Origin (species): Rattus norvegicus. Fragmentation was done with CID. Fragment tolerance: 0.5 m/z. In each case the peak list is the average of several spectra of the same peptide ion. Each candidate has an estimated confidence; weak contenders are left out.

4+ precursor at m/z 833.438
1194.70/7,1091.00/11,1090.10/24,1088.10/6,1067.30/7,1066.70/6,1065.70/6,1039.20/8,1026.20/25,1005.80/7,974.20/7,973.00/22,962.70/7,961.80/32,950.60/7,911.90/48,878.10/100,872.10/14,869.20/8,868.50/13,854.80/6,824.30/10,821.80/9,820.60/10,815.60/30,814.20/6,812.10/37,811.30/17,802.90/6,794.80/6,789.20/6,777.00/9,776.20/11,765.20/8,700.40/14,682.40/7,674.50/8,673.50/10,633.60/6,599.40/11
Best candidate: VEQELTPELLQEWLDELSEVMLVVHVPR, fairly confident
Molecular formula: C150H240N36O47S
Stretches of unproven order: V1-L5, P7-L10, D15-L17, S18-V20, M21-R28
Peak identities:
1194.70/7 = ?,1091.00/11 = ?,1090.10/24 = y18++,1088.10/6 = ?,1067.30/7 = ?,1066.70/6 = ?,1065.70/6 = ?,1039.20/8 = ?,1026.20/25 = y17++,1005.80/7 = ?,974.20/7 = ?,973.00/22 = ?,962.70/7 = ?,961.80/32 = y16++,950.60/7 = y8,911.90/48 = y23+++,878.10/100 = y22+++,872.10/14 = ?,869.20/8 = ?,868.50/13 = y15++,854.80/6 = ?,824.30/10 = ?,821.80/9 = ?,820.60/10 = ?,815.60/30 = ?,814.20/6 = ?,812.10/37 = y14++,811.30/17 = ?,802.90/6 = ?,794.80/6 = ?,789.20/6 = ?,777.00/9 = ?,776.20/11 = ?,765.20/8 = ?,700.40/14 = b6,682.40/7 = b6-H2O,674.50/8 = ?,673.50/10 = ?,633.60/6 = y11++,599.40/11 = b5